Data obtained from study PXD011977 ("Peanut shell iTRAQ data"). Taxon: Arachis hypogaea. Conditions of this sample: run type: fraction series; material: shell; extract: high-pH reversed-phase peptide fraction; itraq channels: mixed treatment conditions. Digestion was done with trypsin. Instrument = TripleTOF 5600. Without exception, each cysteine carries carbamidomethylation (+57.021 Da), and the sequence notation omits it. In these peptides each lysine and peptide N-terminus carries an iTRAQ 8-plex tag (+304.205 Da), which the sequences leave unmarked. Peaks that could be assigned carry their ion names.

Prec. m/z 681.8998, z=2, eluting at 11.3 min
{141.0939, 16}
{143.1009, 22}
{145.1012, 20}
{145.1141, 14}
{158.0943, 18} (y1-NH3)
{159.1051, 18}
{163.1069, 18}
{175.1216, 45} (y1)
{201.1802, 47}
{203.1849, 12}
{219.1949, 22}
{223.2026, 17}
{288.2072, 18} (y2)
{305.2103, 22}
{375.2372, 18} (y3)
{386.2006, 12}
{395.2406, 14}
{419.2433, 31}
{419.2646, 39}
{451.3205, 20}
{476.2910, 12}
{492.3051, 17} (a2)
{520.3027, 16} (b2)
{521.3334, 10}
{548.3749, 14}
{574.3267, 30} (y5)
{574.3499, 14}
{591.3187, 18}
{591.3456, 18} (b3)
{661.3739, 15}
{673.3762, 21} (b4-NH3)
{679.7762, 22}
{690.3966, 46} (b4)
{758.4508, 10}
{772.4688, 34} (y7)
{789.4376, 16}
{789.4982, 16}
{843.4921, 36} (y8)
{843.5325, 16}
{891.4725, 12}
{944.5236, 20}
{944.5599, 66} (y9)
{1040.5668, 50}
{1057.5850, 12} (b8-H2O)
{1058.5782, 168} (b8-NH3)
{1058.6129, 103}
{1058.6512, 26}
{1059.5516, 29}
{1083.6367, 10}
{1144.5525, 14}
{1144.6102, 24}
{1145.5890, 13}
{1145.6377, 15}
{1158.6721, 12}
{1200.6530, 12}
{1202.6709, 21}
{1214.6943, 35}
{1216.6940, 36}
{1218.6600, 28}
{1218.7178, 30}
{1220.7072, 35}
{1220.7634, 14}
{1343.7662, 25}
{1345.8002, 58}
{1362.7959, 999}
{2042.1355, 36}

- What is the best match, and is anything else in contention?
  {"NTAVVAQSLR": "99%"}

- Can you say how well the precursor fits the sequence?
  Since the calculated m/z is 681.9040, the error works out to -6.1 ppm.